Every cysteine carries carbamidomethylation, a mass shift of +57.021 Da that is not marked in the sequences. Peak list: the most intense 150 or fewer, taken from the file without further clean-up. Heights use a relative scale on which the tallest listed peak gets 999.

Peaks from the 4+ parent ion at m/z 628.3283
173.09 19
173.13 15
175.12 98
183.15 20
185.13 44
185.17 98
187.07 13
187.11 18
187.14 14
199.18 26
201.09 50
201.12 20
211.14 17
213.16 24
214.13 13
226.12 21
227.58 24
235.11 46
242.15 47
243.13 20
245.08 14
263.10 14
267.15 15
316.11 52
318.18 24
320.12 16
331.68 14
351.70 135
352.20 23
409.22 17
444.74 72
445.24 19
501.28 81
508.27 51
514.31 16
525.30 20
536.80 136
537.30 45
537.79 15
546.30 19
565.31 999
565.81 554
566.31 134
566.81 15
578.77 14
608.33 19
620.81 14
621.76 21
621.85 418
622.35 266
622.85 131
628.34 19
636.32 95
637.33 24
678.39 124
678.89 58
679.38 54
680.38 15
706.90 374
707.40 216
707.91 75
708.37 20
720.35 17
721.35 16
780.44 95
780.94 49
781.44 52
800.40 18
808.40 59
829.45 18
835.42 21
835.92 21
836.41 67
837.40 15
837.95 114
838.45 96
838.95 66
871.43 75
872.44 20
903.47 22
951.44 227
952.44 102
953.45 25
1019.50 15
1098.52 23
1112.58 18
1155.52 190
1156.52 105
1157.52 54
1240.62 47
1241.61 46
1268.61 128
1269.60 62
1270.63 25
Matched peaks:
175.12,y1 +R
546.30,y5
351.70,y6^2+ +R
409.22,y7^2+ +D
444.74,y8^2+ +A
501.28,y9^2+ +I
536.80,y10^2+ +A
565.31,y11^2+ +G
621.85,y12^2+ +I
678.39,y13^2+ +L
706.90,y14^2+ +G
780.44,y15^2+ +F
837.95,y16^2+ +D
214.13,b2 +GR
508.27,b4 +FF
636.32,b5 +Q
836.41,b7 +AE
951.44,b8 +D
1155.52,b10 +FG
1268.61,b11 +L
800.40,y7-NH3
871.43,y8-NH3
1112.58,y11-NH3
829.45,y16-NH3^2+
608.33,a5
1240.62,a11
173.09,int(AE-CO)
185.13,int(AI)
187.07,int(AD)
201.09,int(AE)
235.11,int(DF-CO)
242.15,int(IGA)
245.08,int(ED)
263.10,int(DF)
316.11,int(AED)
318.18,int(FGL)
320.12,int(DFG)
352.20,y6^2+ isotope
445.24,y8^2+ isotope
537.30,y10^2+ isotope
537.79,y10^2+ 2nd isotope
565.81,y11^2+ isotope
566.31,y11^2+ 2nd isotope
566.81,y11^2+ 3rd isotope
622.35,y12^2+ isotope
622.85,y12^2+ 2nd isotope
637.33,b5 isotope
678.89,y13^2+ isotope
707.40,y14^2+ isotope
707.91,y14^2+ 2nd isotope
780.94,y15^2+ isotope
781.44,y15^2+ 2nd isotope
837.40,b7 isotope
838.45,y16^2+ isotope
838.95,y16^2+ 2nd isotope
952.44,b8 isotope
953.45,b8 2nd isotope
1156.52,b10 isotope
1157.52,b10 2nd isotope
1241.61,a11 isotope
Candidates: {"GRFFQAEDFGLIGAIADRVQSGR": "99%"}
Modified residues: none
Molecular formula: C111H172N34O33
Monoisotopic mass: 2509.2826 Da
Mass error: +0.6 ppm
Explained intensity: 88%
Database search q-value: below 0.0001
Protein: Esterase (MXAN_7021, Q1CWT9)
Species: Myxococcus xanthus
Order not shown by the fragments: G1-R2, A6-E7, V19-G22

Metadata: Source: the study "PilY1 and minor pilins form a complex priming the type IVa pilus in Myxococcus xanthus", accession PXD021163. The sample was sourced from Myxococcus xanthus DK 1622. Sample conditions: strain: DK1622 derivative. Cleaved with trypsin. MS used: Q Exactive.